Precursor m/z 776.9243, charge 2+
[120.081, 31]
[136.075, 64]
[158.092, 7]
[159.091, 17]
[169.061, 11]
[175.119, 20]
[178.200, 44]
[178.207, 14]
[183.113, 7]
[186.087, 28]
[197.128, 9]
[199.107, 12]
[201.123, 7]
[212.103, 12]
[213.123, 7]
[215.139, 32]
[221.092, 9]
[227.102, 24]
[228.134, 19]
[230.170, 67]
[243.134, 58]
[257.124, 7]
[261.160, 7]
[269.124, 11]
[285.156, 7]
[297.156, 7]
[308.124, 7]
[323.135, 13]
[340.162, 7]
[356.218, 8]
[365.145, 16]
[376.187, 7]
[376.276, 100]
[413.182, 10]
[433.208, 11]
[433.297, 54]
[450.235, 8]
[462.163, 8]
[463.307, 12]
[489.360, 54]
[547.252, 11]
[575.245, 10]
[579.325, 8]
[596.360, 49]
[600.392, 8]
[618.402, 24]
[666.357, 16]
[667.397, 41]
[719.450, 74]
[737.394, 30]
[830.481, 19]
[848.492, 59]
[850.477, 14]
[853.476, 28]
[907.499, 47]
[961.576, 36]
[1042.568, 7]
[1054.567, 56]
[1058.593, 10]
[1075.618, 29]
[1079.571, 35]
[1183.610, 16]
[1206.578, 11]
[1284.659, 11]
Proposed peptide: SGYGLNLETELK(tmt)
Confidence in the match: 99%
Calculated monoisotopic mass: 1551.8347 Da; Error: -0.4 ppm; Share of listed intensity explained: 39%; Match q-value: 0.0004; Taxon: Mus musculus; Precursor neutral mass: 1551.834 Da; Residues the ladder does not order: S1-Y3
Marked peaks: 136.08 is imm. Y, 230.17 is intact tag, 285.16 is internal GLN, 308.12 is b3, 365.15 is b4, 376.28 is y1, 489.36 is y2, 575.25 is b6-NH3, 600.39 is y3-H2O, 618.40 is y3, 719.45 is y4, 830.48 is y5-H2O, 848.49 is y5, 961.58 is y6, 1058.59 is y7-NH3, 1075.62 is y7

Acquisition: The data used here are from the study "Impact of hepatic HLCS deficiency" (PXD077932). The sample comes from Mus musculus. Recorded for this sample: run type: fraction series; material: liver; genotype: Hlcs floxed; time: 24 h fasted; tmt mix: eGFP-injected control and iCre-injected Hlcs liver knockout; fraction: 18. The peptides result from digestion with trypsin. These are HCD spectra acquired on Orbitrap Fusion Lumos.